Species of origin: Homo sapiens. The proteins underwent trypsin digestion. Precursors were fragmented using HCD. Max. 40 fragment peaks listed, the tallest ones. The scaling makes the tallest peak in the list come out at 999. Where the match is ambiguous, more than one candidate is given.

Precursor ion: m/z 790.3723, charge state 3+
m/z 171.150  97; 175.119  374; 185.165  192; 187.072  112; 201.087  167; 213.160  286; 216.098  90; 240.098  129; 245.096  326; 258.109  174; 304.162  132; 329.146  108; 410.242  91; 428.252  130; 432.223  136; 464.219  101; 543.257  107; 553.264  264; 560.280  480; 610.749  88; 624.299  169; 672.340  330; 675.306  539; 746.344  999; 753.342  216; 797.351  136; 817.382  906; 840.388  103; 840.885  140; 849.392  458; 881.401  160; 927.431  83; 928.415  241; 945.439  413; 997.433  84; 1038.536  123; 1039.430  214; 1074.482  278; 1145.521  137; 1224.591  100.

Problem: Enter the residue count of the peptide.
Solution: 22 amino acid residues.

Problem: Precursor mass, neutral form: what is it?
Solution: 2368.095 Da, which is the difference m/z − 1.00728 multiplied by 3.

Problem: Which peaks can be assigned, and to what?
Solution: [(175.119, "y1"), (304.162, "y2"), (432.223, "y3"), (560.280, "y4"), (675.306, "y5"), (746.344, "y6"), (817.382, "y7"), (945.439, "y8"), (1074.482, "y9"), (1145.521, "y10"), (849.392, "y16^2"), (213.160, "b2"), (428.252, "b4"), (672.340, "b6"), (1038.536, "b10"), (1224.591, "b12"), (543.257, "y4-17"), (927.431, "y8-18"), (928.415, "y8-17"), (464.219, "y8-18^2"), (840.388, "y16-18^2"), (840.885, "y16-17^2"), (410.242, "b4-18"), (185.165, "a2"), (187.072, "GE internal"), (201.087, "EA internal"), (216.098, "SQ internal"), (240.098, "EQ-18 internal"), (245.096, "PM(+15.99) internal"), (258.109, "EQ internal"), (329.146, "AEQ internal"), (553.264, "PPTAGE internal")]

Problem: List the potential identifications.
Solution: {"VLSQPM(+15.99)PPTAGEAEQAADQQER": "very strong, 99%"}